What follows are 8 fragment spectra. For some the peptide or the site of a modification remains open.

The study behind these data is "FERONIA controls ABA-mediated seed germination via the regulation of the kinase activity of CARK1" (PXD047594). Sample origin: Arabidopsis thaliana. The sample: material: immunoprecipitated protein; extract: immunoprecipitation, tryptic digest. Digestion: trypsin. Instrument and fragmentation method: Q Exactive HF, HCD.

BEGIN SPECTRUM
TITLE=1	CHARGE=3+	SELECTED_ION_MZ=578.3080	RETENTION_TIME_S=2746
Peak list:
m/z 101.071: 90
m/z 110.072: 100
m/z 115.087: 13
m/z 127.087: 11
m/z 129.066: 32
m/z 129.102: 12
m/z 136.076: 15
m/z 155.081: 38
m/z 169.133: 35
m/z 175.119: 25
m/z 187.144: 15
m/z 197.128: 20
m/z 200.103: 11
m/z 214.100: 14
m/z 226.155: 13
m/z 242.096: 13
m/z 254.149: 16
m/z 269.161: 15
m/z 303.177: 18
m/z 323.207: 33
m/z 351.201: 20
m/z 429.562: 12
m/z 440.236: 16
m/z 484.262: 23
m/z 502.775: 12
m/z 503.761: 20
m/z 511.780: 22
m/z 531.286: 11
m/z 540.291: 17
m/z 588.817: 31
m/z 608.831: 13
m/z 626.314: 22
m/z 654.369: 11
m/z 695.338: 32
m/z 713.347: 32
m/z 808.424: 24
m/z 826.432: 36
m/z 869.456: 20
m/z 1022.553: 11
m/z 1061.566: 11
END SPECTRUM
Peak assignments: no ion series assigned
Candidates: no confident match

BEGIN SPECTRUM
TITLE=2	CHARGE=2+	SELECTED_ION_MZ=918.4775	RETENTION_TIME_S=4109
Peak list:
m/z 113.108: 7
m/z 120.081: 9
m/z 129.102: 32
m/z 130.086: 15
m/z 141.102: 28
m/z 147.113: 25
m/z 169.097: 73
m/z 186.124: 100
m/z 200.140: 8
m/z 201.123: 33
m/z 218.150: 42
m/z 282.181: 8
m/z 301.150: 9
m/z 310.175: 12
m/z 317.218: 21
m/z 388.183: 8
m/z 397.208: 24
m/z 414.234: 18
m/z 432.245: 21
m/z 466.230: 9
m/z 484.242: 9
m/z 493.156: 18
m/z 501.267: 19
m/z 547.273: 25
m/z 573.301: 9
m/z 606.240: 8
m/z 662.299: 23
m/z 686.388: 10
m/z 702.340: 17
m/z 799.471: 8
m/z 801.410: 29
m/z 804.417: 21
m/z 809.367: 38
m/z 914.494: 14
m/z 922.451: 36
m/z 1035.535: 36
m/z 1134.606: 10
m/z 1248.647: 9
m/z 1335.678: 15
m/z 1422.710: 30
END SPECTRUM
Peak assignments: 218.150 y2; 809.367 y7; 922.451 y8; 1035.535 y9; 201.123 a2; 129.102 y1-H2O; 1422.710 y13; 801.410 b7; 147.113 y1; 547.273 y5; 397.208 b3-NH3; 662.299 y6; 432.245 y4; 317.218 y3; 804.417 y14 2+; 501.267 b4; 414.234 b3; 493.156 int. FDDD; 702.340 b6; 130.086 y1-NH3; 1335.678 y12; 914.494 b8; 1134.606 y10; 484.242 b4-NH3; 120.081 Imm-F; 301.150 int. SNV; 1248.647 y11; 388.183 int. SSNV; 200.140 y2-H2O
Candidates:
1. DIK[Carbamidomethyl]SSNVLLFDDDVAK, probability 70%
2. another sequence or form, probability 30%

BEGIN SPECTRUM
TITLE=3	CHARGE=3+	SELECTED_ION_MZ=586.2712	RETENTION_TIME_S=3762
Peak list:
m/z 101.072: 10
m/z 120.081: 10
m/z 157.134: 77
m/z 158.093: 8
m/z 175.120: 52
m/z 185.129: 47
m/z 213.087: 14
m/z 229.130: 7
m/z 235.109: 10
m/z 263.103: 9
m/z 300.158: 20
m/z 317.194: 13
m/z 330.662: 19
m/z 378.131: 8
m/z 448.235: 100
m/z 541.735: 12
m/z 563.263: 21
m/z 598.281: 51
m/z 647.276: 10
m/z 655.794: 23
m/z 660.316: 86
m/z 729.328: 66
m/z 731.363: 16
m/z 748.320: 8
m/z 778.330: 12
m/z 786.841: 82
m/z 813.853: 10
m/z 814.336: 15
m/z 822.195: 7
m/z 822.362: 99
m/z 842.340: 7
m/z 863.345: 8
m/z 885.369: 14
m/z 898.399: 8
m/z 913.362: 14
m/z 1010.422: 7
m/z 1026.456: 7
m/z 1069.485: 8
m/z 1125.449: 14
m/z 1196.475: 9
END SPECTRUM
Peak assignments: no ion series assigned
Candidates: no reliable match

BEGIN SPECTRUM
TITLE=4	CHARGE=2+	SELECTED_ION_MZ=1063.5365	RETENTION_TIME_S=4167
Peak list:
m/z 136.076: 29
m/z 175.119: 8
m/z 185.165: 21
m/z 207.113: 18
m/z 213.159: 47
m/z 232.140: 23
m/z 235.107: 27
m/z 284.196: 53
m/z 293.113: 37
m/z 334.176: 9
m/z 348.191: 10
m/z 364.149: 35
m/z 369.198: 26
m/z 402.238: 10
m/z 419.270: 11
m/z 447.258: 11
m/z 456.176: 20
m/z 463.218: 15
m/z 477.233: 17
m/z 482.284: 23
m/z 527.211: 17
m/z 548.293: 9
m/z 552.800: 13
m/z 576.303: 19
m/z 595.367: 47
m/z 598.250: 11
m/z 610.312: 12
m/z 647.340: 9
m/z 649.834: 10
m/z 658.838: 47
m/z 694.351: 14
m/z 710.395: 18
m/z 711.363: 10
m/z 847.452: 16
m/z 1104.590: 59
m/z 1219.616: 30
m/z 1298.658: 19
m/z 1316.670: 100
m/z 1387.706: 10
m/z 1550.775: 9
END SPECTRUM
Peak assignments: 1316.670 y12; 1104.590 y10; 284.196 b3; 213.159 b2; 595.367 y5; 658.838 y12 2+; 293.113 int. YE; 364.149 int. AYE; 1219.616 y11; 136.076 Imm-Y; 235.107 int. AY; 369.198 y3; 482.284 y4; 232.140 y2; 185.165 a2; 456.176 int. YEY; 576.303 b5; 1298.658 y12-H2O; 207.113 int. AY-CO; 710.395 y6; 527.211 int. AYEY; 477.233 int. LAYE; 847.452 y7; 694.351 y13 2+; 552.800 y10 2+; 610.312 y11 2+; 447.258 b4; 1387.706 y13; 649.834 y12-H2O 2+; 348.191 int. LAY; 1550.775 y14; 175.119 y1
Candidates:
1. VLAYEYAPN[Deamidated]GSLHDILHGR, probability 99%
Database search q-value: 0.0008 | Organism: Arabidopsis thaliana

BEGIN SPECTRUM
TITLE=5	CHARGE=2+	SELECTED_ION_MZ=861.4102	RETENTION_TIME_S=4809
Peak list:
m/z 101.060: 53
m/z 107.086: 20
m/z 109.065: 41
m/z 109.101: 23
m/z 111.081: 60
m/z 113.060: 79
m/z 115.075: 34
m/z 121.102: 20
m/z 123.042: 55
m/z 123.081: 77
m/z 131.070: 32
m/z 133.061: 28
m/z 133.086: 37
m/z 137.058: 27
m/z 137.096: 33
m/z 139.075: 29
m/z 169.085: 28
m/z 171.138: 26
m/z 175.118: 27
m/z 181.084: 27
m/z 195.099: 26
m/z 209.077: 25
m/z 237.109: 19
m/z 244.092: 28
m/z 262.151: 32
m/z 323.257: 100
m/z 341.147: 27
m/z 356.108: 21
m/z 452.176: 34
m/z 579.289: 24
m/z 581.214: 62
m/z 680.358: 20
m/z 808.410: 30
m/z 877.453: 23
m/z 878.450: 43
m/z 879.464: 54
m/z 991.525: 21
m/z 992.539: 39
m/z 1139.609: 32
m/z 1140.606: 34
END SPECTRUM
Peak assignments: 878.450 y8; 262.151 y2; 175.118 y1; 341.147 b3; 579.289 y5; 991.525 y9
Candidates:
1. QPDNEFLAQ[Deamidated]VSMVSR, probability 65%
2. QPDN[Deamidated]EFLAQVSMVSR, probability 5%
3. another sequence or form, probability 30%
The doubt is over which residue is modified.

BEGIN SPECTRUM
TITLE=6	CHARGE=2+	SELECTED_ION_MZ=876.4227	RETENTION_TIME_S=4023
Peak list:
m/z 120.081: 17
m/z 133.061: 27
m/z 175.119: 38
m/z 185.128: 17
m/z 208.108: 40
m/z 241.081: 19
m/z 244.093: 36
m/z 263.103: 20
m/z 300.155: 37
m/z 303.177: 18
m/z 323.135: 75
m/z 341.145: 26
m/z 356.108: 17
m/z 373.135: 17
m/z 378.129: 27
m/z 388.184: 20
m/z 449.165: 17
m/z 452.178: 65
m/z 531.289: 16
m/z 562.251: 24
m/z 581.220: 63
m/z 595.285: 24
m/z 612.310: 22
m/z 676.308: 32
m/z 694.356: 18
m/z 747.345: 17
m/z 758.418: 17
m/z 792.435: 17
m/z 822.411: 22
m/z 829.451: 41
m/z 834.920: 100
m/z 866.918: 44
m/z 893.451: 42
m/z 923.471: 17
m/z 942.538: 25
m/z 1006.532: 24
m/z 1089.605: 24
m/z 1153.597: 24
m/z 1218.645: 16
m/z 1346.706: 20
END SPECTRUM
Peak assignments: 323.135 b3-H2O; 452.178 b4-NH3; 581.220 b5-NH3; 866.918 parent-H2O 2+; 893.451 y8; 829.451 y8-CH4SO; 208.108 b2-H2O; 175.119 y1; 244.093 int. DQ; 341.145 b3; 942.538 y9-CH4SO; 1153.597 y10; 1089.605 y10-CH4SO; 595.285 y5; 1006.532 y9; 822.411 y7; 1346.706 y12-CH4SO; 694.356 y6; 120.081 Imm-F; 758.418 y7-CH4SO; 373.135 int. DQE; 185.128 int. LA; 531.289 y5-CH4SO; 1218.645 y11-CH4SO
Candidates:
1. QPDQEFLAQVSM[Oxidation]VSR via the M+1 peak, probability 95%
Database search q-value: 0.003

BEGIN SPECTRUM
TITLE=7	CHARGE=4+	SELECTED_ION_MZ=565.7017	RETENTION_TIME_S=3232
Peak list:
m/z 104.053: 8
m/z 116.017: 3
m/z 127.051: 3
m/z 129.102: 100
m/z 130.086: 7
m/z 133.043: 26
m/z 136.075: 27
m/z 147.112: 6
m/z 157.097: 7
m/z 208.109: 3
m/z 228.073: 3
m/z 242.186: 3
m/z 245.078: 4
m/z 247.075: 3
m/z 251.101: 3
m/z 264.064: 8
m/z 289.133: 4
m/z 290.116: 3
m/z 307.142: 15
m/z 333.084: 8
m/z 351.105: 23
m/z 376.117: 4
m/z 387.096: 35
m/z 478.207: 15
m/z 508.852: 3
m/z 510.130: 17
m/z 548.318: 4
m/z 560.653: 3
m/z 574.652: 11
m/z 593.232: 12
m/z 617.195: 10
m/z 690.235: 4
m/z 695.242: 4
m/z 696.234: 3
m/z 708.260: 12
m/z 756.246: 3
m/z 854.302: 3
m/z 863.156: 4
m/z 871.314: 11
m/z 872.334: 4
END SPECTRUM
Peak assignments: 129.102 a2; 136.075 Imm-Y; 133.043 Imm-C(cam); 307.142 y2; 478.207 y4; 593.232 y5; 708.260 y6; 871.314 y7; 104.053 Imm-M; 157.097 b2; 130.086 y1-NH3; 147.112 y1; 695.242 b12 2+; 289.133 a3; 245.078 int. DE; 376.117 int. MDE; 247.075 int. MD; 854.302 y7-NH3; 290.116 y2-NH3; 242.186 int. IK
Candidates:
1. GVC[Carbamidomethyl]GDMDMDEIKYDDGNC[Carbamidomethyl]K with a calcium ion in place of two protons (+37.947 Da) (unlocalised), probability 40%
2. another sequence or form, probability 60%

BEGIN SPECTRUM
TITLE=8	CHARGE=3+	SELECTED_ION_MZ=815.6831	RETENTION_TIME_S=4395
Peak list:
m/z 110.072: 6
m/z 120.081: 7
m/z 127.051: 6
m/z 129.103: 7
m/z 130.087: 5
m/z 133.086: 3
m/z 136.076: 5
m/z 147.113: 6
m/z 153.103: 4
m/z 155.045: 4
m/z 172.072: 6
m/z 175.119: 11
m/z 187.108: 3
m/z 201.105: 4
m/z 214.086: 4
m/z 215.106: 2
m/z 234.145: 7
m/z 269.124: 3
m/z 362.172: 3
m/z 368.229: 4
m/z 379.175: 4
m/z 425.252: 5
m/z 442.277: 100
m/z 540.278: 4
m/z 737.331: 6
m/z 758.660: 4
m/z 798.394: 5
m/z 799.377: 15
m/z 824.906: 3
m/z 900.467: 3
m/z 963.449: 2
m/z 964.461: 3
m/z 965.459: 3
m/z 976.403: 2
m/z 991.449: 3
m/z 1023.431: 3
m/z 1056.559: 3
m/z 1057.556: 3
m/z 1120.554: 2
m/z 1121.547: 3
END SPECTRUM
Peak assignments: 120.081 Imm-F; 129.103 y1-H2O; 234.145 y2; 110.072 Imm-H; 172.072 b2; 147.113 y1; 130.087 y1-NH3; 155.045 b2-NH3; 758.660 y19 3+; 269.124 b3; 976.403 b17 2+
Candidates:
1. GNPMSEQGVHEFQTEIEM[Oxidation]LSK and a calcium ion in place of two protons (+37.947 Da), position not fixed by the fragments, probability 35%
2. another sequence or form, probability 65%